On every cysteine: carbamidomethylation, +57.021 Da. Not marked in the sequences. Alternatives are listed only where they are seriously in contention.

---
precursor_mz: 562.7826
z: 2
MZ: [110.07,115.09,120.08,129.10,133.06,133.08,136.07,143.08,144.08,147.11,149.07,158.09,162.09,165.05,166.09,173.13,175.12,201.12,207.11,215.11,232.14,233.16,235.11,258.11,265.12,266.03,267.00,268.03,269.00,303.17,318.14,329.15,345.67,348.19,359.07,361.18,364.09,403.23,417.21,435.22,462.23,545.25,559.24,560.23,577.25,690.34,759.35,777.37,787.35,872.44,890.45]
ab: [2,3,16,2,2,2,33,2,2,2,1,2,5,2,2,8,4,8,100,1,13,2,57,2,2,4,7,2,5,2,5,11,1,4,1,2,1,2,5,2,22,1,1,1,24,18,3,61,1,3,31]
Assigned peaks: 175.12 -> y1, 232.14 -> y2, 361.18 -> y3, 462.23 -> y4, 577.25 -> y5, 690.34 -> y6, 345.67 -> y6^2, 777.37 -> y7, 890.45 -> y8, 235.11 -> b2, 348.19 -> b3, 435.22 -> b4, 158.09 -> y1-NH3, 215.11 -> y2-NH3, 559.24 -> y5-H2O, 560.23 -> y5-NH3, 759.35 -> y7-H2O, 872.44 -> y8-H2O, 417.21 -> b4-H2O, 207.11 -> a2, 173.13 -> int(LS-CO), 201.12 -> int(LS), 120.08 -> immonium F
Proposed sequence: SFLSLDTEGR, 99%
Mods: none; Chemical formula: C48H77N13O18; Calculated mass: 1123.5510 Da; Precursor mass error: -0.3 ppm; Share of listed intensity explained: 79%; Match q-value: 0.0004; Measured neutral mass: 1123.551 Da

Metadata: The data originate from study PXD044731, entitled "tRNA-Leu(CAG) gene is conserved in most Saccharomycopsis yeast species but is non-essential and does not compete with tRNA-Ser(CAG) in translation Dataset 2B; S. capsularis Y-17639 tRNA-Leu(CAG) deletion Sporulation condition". The sample analysed here came from Saccharomycopsis capsularis. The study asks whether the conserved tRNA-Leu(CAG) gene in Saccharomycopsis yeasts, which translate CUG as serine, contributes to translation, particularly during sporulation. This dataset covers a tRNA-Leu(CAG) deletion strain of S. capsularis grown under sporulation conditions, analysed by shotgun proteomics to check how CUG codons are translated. Sample conditions: strain: NRRL Y-17639; genotype: tRNA-Leu(CAG) deletion; material: cells; treatment: sporulation condition; medium: YM agar; time: 24 days at 25 °C. Peptides were produced with trypsin as the protease. The mass spectrometer was Q Exactive. Fragments with a clear isotope pattern were recalculated as singly charged ions.